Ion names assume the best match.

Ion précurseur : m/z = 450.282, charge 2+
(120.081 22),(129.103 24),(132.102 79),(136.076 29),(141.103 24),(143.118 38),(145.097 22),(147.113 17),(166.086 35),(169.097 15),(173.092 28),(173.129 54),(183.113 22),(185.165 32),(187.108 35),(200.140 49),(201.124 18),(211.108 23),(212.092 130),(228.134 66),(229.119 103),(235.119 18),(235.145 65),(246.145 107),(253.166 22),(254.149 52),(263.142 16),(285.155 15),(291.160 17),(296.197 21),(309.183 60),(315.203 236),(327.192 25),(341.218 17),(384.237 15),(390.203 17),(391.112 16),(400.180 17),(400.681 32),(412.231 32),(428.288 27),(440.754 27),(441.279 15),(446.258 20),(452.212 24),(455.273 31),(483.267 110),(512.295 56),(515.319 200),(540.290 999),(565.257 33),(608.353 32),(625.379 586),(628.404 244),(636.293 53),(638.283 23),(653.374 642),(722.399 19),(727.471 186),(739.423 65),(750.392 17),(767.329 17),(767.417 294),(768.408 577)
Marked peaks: 147.113: y(1)+ +K; 315.203: y(3)+ +PA; 428.288: y(4)+ +L; 515.319: y(5)+ +S; 628.404: y(6)+ +I; 727.471: y(7)+ +V; 173.092: b(2)+ +AT; 129.103: y(1)-H2O+; 200.140: y(2)-H2O+; 201.124: y(2)-NH3+; 254.149: b(3)-H2O+; 145.097: a(2)+; 441.279: prec-H2O++
Possible identities:
- ATVISLPAK 0.99
Mods: none
Chemical formula: C41H74N10O12
Monoisotopic mass: 898.5488 Da
Matched intensity: 19%
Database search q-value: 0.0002
Protein match: Zinc finger protein 64 (ZFP64, Q9NTW7)
Location: 121-129
Taxon: Homo sapiens
Residues the ladder does not order: A1-T2, P7-A8
Probable second peptide in the scan: RPSAAGINL (2+), giving 132.102: y(1)+; 246.145: y(2)+; 412.231: b(4)+; 483.267: b(5)+; 540.290: b(6)+; 653.374: b(7)+; 767.417: b(8)+

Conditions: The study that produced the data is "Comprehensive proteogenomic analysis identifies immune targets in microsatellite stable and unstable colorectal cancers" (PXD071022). Origin (species): Homo sapiens. Conditions of this sample: material: primary tumor tissue (colon); clinical group: gastrointestinal stromal tumor; extract: HLA class I peptides (W6/32 immunoprecipitation). Take into account that no protease digestion was applied to these peptides. Data were collected on Orbitrap Ascend.